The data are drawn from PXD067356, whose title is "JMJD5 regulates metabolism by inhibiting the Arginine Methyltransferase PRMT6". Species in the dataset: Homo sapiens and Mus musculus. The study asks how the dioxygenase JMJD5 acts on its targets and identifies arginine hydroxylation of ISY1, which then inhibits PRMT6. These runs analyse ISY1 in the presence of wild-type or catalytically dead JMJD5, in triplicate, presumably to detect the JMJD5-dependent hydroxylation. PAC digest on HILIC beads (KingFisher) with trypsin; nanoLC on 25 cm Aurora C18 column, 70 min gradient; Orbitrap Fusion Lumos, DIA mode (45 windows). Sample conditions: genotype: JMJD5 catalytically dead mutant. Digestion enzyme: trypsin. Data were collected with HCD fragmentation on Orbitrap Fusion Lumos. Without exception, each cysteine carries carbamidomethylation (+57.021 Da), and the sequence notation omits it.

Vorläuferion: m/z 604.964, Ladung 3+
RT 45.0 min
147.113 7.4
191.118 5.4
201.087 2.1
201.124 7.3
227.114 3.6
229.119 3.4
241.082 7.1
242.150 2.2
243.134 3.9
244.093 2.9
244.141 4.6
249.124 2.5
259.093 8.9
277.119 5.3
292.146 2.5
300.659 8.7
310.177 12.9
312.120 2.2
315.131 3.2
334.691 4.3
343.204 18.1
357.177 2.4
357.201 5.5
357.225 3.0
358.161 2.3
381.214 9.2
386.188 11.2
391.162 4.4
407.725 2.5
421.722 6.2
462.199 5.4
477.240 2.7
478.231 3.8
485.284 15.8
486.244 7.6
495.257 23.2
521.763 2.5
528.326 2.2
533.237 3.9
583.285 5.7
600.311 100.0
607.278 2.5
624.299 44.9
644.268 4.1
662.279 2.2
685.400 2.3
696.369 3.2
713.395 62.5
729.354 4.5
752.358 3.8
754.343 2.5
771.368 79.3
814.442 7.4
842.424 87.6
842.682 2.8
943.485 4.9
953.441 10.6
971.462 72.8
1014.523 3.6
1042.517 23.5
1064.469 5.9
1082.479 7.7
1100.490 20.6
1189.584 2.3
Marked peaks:
147.113 y1 +K
310.177 y2 +Y
381.214 y3 +A
495.257 y4 +N
624.299 y5 +E
771.368 y6 +F
386.188 y6^2
1100.490 y9 +EEA
244.141 b2 +SR
357.225 b3 +L
485.284 b4 +Q
600.311 b5 +D
300.659 b5^2
713.395 b6 +L
357.201 b6^2
421.722 b7^2 +E
486.244 b8^2 +E
1042.517 b9 +A
521.763 b9^2
1189.584 b10 +F
752.358 b13^2 +ENA
478.231 y4-17
607.278 y5-17
754.343 y6-17
953.441 y8-18
1082.479 y9-18
227.114 b2-17
583.285 b5-17
292.146 b5-17^2
696.369 b6-17
477.240 b8-18^2
685.400 a6
1014.523 a9
201.087 int(EA)
201.124 int(DL-28)
229.119 int(DL)
241.082 int(EE-18)
242.150 int(LQ)
243.134 int(LE)
244.093 int(QD)
249.124 int(FE-28)
259.093 int(EE)
277.119 int(FE)
315.131 int(ENA)
357.177 int(LQD)
358.161 int(DLE)
391.162 int(FEN)
462.199 int(AFEN)
Shortlist:
1. SRLQDLEEAFENAYK (99%)
Chemical formula: C79H121N21O28
Calculated mass: 1811.8690 Da
Protein: M-phase phosphoprotein 9 (MPHOSPH9, Q99550)
Residues: 715-729
Neutral mass: 1811.870 Da
Order not shown by the fragments: S1-R2